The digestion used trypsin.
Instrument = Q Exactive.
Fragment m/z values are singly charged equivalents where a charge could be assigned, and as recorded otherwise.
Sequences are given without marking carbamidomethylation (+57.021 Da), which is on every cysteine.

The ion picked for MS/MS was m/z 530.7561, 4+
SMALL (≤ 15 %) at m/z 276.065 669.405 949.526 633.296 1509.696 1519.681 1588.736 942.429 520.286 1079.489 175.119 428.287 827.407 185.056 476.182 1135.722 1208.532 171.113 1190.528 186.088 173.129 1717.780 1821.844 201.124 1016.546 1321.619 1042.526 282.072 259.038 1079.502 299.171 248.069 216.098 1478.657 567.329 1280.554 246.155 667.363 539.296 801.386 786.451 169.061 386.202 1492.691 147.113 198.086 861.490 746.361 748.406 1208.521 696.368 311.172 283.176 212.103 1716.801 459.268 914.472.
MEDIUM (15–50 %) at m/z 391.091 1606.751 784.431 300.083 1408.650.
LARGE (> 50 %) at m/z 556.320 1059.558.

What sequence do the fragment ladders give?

The uncharged mass of the precursor at m/z 530.7561 (4+) is 2118.995 Da.

y series, C-terminal residue first, counted from water plus a proton (19.018):
y1 147.113: +128.095 = K
y(n) 567.329: +420.216 = a gap that this step does not resolve
y(n) 696.368: +129.039 = E
y(n) 827.407: +131.039 = M
y(n) 942.429: +115.022 = D
y(n) 1079.489: +137.060 = H
y(n) 1208.532: +129.043 = E
y(n) 1321.619: +113.087 = L/I
y(n) 1408.650: +87.031 = S
y(n) 1509.696: +101.046 = T
y(n) 1606.751: +97.055 = P
y(n) 1821.844: +215.093 = a gap that may be N + T, or Q + S (this step gives no order)
From the last y ion to the intact peptide (MH+): 298.16 = a gap that this step does not resolve

b series from the N-terminal end, starting value H+ (1.007):
b2 171.113: +170.106 = a gap that may be A + V, or G + L/I (this step gives no order)
b3 299.171: +128.058 = Q
b4 386.202: +87.031 = S

Across the two ladders, b 386.202 to the complement of y 1606.751: 128.06 = Q

These steps get as far as [170.106 Da]QSQPTSLEHDME[420.216 Da]K, leaving the gaps open. Each L may be isoleucine.

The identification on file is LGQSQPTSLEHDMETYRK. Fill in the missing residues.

The gap of 170.106 is LG, calculated 170.106.
The gap of 420.216 is TYR, calculated 420.212.
Peptide mass: 2119.000 Da (calculated).

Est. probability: 99%
Matched peaks:
147.11,y(1) +K
567.33,y(4) +TYR
696.37,y(5) +E
827.41,y(6) +M
942.43,y(7) +D
1079.49,y(8) +H
1208.53,y(9) +E
1321.62,y(10) +L
1408.65,y(11) +S
1509.70,y(12) +T
1606.75,y(13) +P
1821.84,y(15) +SQ
171.11,b(2) +LG
299.17,b(3) +Q
386.20,b(4) +S
1190.53,y(9)-H2O
1588.74,y(13)-H2O
1716.80,y(14)-H2O
1717.78,y(14)-NH3